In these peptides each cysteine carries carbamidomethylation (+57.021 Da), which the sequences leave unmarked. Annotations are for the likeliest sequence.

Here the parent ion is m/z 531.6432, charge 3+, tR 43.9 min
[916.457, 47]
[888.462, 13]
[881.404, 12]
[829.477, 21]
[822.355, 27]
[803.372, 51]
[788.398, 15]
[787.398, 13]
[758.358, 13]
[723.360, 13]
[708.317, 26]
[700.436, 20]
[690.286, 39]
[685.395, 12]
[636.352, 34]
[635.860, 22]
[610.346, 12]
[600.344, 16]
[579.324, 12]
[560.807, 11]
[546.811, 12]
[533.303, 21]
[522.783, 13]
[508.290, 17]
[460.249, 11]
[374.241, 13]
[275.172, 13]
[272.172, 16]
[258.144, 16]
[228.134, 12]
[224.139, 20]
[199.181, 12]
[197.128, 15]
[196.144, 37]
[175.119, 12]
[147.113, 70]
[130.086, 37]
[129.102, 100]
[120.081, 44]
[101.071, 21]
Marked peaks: none made
Likeliest peptide: no peptide assigned
Observed mass: 1591.908 Da

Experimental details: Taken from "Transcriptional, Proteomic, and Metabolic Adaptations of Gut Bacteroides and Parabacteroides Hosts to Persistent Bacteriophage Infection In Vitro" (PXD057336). Cleavage enzyme: trypsin. The spectra come from Orbitrap Exploris 480, and fragmentation was by HCD.